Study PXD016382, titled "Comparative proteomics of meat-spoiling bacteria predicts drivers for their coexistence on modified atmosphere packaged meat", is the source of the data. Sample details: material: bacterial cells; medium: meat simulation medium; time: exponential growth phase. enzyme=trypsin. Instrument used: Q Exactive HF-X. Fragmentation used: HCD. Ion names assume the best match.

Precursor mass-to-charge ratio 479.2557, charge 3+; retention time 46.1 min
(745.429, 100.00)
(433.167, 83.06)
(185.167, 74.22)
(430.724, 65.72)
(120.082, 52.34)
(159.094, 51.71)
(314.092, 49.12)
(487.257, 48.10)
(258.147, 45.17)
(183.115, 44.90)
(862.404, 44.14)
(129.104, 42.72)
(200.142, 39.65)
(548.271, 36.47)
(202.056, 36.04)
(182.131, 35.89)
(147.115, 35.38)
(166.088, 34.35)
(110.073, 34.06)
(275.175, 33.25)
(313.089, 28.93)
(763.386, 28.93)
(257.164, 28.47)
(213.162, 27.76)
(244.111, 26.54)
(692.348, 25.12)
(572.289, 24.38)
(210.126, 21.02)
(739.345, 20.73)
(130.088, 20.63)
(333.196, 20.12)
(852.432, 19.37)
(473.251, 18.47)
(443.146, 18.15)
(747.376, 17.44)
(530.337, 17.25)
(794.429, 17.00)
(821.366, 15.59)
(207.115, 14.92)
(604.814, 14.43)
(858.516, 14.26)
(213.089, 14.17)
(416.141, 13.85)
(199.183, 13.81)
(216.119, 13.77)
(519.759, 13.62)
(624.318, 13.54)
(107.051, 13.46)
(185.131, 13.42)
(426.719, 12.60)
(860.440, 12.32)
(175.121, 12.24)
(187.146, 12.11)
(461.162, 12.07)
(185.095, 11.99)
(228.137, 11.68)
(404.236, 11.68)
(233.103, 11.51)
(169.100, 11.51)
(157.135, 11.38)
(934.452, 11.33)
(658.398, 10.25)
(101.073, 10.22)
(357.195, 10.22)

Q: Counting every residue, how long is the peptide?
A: Residue count: 12.

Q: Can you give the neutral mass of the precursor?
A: 1434.745 Da, found by subtracting 1.00728 from the m/z and multiplying the difference by 3.

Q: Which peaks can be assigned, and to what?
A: 147.12 -> y1, 275.18 -> y2, 487.26 -> y4, 624.32 -> y5, 739.35 -> y6, 852.43 -> y7, 426.72 -> y7++, 519.76 -> y8++, 548.27 -> y9++, 604.81 -> y10++, 228.14 -> b2, 129.10 -> y1-H2O, 130.09 -> y1-NH3, 257.16 -> y2-H2O, 258.15 -> y2-NH3, 210.13 -> b2-H2O, 794.43 -> b7-H2O, 572.29 -> b10-H2O++, 101.07 -> a1, 200.14 -> a2, 473.25 -> precursor-H2O+++, 357.20 -> internal LGW, 110.07 -> immonium H, 159.09 -> immonium W

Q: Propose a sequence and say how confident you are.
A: QVLGWLDHPDQK (confidence 99%)
Looks chimeric with: VLSQLELR (2+), giving 175.12 -> y1, 213.16 -> b2, 530.34 -> y4, 658.40 -> y5, 745.43 -> y6, 858.52 -> y7